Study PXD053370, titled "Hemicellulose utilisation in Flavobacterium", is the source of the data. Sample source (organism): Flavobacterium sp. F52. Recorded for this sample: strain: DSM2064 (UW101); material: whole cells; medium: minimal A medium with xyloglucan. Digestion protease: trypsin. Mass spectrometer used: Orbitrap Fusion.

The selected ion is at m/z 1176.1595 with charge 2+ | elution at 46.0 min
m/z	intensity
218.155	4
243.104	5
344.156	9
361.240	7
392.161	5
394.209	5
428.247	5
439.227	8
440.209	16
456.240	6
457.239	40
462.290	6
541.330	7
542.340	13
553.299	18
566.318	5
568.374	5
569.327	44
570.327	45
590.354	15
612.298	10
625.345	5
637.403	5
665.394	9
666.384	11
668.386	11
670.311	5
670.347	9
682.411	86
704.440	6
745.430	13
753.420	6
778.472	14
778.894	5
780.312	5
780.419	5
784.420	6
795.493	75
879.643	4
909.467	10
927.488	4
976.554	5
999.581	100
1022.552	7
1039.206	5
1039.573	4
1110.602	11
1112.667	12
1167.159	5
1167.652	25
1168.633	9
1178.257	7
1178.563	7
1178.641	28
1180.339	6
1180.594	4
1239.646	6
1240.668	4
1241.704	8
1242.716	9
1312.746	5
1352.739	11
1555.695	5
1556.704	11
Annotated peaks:
y3+	361.240
y4+	462.290
y5+	590.354
y9+	999.581
y10+	1112.667
y11+	1241.704
y12+	1312.746
b2+	243.104
b3+	344.156
b4+	457.239
b5+	570.327
b9+	1039.573
b10+	1110.602
b11+	1239.646
b12+	1352.739
b4-H2O+	439.227
b4-NH3+	440.209
b5-NH3+	553.299
b6-H2O+	665.394
b6-NH3+	666.384
b7-NH3+	780.419
b8-NH3+	909.467
b9-NH3+	1022.552
precursor-H2O++	1167.159
precursor-NH3++	1167.652
y11+ isotope	1242.716
Proposed peptides:
1. QNTIILNELAEIPQALQTTLK [99%]
Mods: none
Mass error: -2.7 ppm
Intensity explained: 47%
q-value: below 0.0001
Order not shown by the fragments: Q1-N2, L6-L9, P13-L16, T19-K21
Apparently also in the isolation window: NLDLILIPAFTTDNMSEMIAK (2+), giving b4+ 456.240, b5+ 569.327, b6+ 682.411, b7+ 795.493